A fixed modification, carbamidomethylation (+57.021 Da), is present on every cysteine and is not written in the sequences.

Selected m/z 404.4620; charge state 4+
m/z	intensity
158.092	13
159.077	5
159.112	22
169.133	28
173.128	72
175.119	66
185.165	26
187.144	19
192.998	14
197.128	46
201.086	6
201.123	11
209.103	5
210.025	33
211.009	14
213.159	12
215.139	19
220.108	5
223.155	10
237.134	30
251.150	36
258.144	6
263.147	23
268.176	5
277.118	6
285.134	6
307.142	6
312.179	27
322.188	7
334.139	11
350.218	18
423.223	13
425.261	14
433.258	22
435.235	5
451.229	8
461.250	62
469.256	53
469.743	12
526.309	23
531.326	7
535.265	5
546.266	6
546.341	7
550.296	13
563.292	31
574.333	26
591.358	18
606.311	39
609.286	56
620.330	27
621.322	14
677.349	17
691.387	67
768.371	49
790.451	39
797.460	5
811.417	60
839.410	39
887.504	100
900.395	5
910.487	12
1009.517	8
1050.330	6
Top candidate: RRPDENAVAHFFR
Match probability: 0.99
Mods: none
Elemental formula: C71H107N25O19
Calculated mass: 1613.8175 Da
Error: +0.9 ppm
Intensity explained: 26%
Bond coverage: 8 of 12
Neutral mass: 1613.819 Da
Order not fixed by the main ion series: R1-D4, E5-N6
Identified fragments:
158.092	13	y1-NH3
159.077	5	?
159.112	22	?
169.133	28	?
173.128	72	?
175.119	66	y1
185.165	26	?
187.144	19	?
192.998	14	?
197.128	46	?
201.086	6	?
201.123	11	?
209.103	5	?
210.025	33	?
211.009	14	?
213.159	12	?
215.139	19	?
220.108	5	?
223.155	10	?
237.134	30	?
251.150	36	?
258.144	6	?
263.147	23	b4²⁺
268.176	5	?
277.118	6	?
285.134	6	?
307.142	6	?
312.179	27	?
322.188	7	y2
334.139	11	?
350.218	18	?
423.223	13	?
425.261	14	?
433.258	22	?
435.235	5	?
451.229	8	?
461.250	62	?
469.256	53	y3
469.743	12	b8²⁺
526.309	23	?
531.326	7	?
535.265	5	?
546.266	6	?
546.341	7	?
550.296	13	?
563.292	31	?
574.333	26	?
591.358	18	?
606.311	39	y4
609.286	56	?
620.330	27	?
621.322	14	?
677.349	17	y5
691.387	67	?
768.371	49	b6
790.451	39	?
797.460	5	?
811.417	60	a7
839.410	39	b7
887.504	100	?
900.395	5	?
910.487	12	?
1009.517	8	b9
1050.330	6	?
Another precursor seems to contribute: VLIPVKQYPR/3 at m/z 404.92, with b2 (213.16), y3 (435.24), y4 (563.29), y5 (691.39), y6 (790.45), y7 (887.50)

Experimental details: Proteins were cut into peptides with trypsin. The spectra were recorded on Q Exactive.